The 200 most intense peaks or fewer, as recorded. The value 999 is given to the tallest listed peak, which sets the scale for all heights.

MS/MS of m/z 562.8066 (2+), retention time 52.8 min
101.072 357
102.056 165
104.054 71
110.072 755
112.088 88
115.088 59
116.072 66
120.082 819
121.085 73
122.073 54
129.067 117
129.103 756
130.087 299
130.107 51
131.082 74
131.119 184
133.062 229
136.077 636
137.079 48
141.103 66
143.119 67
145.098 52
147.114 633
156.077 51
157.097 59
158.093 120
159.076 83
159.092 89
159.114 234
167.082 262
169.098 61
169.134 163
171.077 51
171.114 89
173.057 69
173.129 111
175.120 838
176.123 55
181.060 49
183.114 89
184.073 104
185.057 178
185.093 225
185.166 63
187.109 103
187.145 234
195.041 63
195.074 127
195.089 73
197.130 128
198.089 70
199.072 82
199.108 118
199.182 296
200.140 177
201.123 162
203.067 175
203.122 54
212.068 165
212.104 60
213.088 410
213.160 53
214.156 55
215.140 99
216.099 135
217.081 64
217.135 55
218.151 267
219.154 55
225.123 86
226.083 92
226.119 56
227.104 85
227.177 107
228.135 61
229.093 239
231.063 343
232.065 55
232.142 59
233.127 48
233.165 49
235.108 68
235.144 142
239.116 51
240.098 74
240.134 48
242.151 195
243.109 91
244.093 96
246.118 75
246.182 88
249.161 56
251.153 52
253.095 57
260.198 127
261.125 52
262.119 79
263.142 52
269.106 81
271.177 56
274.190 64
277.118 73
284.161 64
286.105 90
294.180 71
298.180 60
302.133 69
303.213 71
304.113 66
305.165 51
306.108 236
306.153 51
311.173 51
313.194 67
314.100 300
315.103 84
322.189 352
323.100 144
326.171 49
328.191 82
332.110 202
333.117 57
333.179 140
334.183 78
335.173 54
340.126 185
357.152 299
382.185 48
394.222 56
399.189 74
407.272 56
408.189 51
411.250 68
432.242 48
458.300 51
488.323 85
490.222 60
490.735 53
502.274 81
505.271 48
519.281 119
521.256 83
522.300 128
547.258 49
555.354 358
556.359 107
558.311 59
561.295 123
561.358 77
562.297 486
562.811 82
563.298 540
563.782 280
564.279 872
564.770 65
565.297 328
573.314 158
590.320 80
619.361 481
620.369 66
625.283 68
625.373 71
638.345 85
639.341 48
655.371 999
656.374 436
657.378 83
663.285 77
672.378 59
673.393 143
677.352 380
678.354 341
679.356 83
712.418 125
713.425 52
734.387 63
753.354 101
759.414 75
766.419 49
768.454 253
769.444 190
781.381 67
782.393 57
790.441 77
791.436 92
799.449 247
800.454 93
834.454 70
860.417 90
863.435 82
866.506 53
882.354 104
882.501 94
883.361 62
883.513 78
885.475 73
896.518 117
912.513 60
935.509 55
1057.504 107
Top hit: NNQLPFHVR
Est. probability: 0.95
Also possible: none in contention
Mods: none; Cleavages seen: 7 of 8; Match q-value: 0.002; Protein's organism: Candida albicans; Measured neutral mass: 1123.599 Da; Residues whose order the peaks leave open: none
Annotated peaks:
y1 +R: 175.120
y2 +V: 274.190
y3 +H: 411.250
y4 +F: 558.311
y5 +P: 655.371
y5 2+: 328.191
y6 +L: 768.454
y7 +Q: 896.518
b2 +NN: 229.093
b3 +Q: 357.152
y1-NH3: 158.093
y3-NH3: 394.222
y5-NH3: 638.345
b2-NH3: 212.068
b3-NH3: 340.126
immonium Q: 101.072
immonium H: 110.072
immonium R-NH3: 112.088
immonium F: 120.082
immonium F 13C: 121.085
y1 13C: 176.123
y5 13C: 656.374
y5 13C2: 657.378

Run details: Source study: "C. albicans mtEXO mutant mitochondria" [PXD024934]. Organism of origin: Candida albicans. Isolated mitochondria; filter-aided sample preparation with trypsin digestion on 30 kDa spin filters; LC-MS/MS on an LTQ Orbitrap Elite. Sample details: material: isolated mitochondria; extract: FASP trypsin digest. Digest: trypsin. Spectra were recorded on LTQ Orbitrap Elite using HCD fragmentation.